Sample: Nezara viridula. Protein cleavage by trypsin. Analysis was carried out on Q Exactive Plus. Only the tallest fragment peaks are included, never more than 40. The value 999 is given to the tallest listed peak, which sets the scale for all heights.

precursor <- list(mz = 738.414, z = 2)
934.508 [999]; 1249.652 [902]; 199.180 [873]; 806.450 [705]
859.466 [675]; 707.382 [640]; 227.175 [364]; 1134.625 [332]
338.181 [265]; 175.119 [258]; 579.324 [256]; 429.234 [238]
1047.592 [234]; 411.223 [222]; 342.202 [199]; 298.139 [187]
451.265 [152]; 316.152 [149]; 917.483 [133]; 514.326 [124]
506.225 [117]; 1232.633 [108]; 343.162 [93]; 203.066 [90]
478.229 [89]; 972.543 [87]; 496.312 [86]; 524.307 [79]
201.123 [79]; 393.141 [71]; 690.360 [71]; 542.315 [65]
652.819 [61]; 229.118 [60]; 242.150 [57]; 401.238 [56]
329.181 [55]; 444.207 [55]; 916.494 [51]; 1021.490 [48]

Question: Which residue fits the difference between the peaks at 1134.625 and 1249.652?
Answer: Observed difference: 115.027. Matching residue: aspartate (D). Residue mass: 115.027.

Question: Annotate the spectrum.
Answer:
y1 +R: 175.12
y2 +Y: 338.18
y3 +L: 451.27
y4 +Q: 579.32
y5 +Q: 707.38
y6 +V: 806.45
y7 +Q: 934.51
y8 +L: 1047.59
y9 +S: 1134.63
y10 +D: 1249.65
b2 +LL: 227.18
b3 +D: 342.20
b4 +S: 429.23
b5 +L: 542.32
y5-NH3: 690.36
y7-NH3: 917.48
y10-NH3: 1232.63
b4-H2O: 411.22
a2: 199.18
a4: 401.24
a5: 514.33
internal SL: 201.12
internal DS: 203.07
internal LD: 229.12
internal LQ: 242.15
internal LDS-H2O: 298.14
internal LDS: 316.15
internal SLQ: 329.18
internal DSLQ: 444.21

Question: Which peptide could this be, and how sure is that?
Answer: {"LLDSLQVQQLYR": "near certain"}